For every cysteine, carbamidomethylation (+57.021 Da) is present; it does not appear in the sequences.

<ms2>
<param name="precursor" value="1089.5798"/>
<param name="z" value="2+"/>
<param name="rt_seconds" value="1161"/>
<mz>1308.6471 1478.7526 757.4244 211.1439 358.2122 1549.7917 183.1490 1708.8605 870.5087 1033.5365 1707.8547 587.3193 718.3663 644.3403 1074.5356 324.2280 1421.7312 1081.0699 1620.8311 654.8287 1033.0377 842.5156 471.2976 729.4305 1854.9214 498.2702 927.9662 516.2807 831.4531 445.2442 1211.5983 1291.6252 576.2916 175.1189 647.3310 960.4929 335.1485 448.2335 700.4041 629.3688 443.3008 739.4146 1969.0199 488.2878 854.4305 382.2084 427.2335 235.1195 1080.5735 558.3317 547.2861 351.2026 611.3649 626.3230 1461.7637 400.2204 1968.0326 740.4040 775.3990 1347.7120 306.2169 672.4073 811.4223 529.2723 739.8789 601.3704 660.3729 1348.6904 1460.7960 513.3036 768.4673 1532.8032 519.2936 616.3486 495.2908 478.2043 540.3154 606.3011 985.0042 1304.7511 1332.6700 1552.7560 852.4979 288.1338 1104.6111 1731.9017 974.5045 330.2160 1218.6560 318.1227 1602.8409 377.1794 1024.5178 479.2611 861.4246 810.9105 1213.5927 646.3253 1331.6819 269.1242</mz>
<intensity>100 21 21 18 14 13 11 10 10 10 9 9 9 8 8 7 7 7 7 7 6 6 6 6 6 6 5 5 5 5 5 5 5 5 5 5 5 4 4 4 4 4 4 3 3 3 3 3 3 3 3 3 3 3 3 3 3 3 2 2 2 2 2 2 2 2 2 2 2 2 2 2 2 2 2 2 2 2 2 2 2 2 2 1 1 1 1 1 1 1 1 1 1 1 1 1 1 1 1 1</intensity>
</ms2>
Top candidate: IPIFSAAGLPHNEIAAQICR
Assignment confidence: 0.99
Competing matches: nothing close
Mods: only the fixed ones
Monoisotopic mass: 2177.1415 Da
Precursor mass error: +1.6 ppm
Intensity explained: 85%
Bond coverage: 19 of 19
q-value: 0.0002
Fragment annotation:
1308.6471	y11
1478.7526	y13
757.4244	b8
211.1439	b2
358.2122	int(PIF)
1549.7917	y14
183.1490	a2
1708.8605	y16 iso1
870.5087	b9
1033.5365	y19²⁺ iso1
1707.8547	y16
587.3193	int(PIFSAA)
718.3663	y6
1074.5356	y9
324.2280	b3
1421.7312	y12
1081.0699	p-NH3²⁺
1620.8311	y15
654.8287	y11²⁺
1033.0377	y19²⁺
842.5156	a9
471.2976	b4
729.4305	a8
1854.9214	y17
927.9662	y17²⁺
516.2807	int(PIFSA)
831.4531	y7
445.2442	int(PIFS)
1211.5983	y10
1291.6252	y11-NH3
576.2916	y4
175.1189	y1
647.3310	y5
960.4929	y8
335.1485	y2
448.2335	y3
700.4041	b7
629.3688	b6
443.3008	a4
739.4146	b8-H2O
1969.0199	y18 iso1
854.4305	y16²⁺
235.1195	int(PH)
1080.5735	p-H2O²⁺
558.3317	b5
1968.0326	y18
775.3990	y14²⁺
1347.7120	b13
306.2169	b3-H2O
672.4073	a7
739.8789	y13²⁺
601.3704	a6
1460.7960	b14
478.2043	int(PHNE)
540.3154	b5-H2O
606.3011	y10²⁺
852.4979	b9-H2O
1104.6111	b11
1218.6560	b12
318.1227	y2-NH3
377.1794	int(FSAA)
1024.5178	y19-NH3²⁺
810.9105	y15²⁺

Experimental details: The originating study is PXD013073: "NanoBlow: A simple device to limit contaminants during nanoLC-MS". Taxonomy: Mus musculus. The sample: material: brain tryptic digest; dose: 500 ng peptide injected. Digestion: trypsin. MS/MS on Q Exactive, fragmentation by HCD.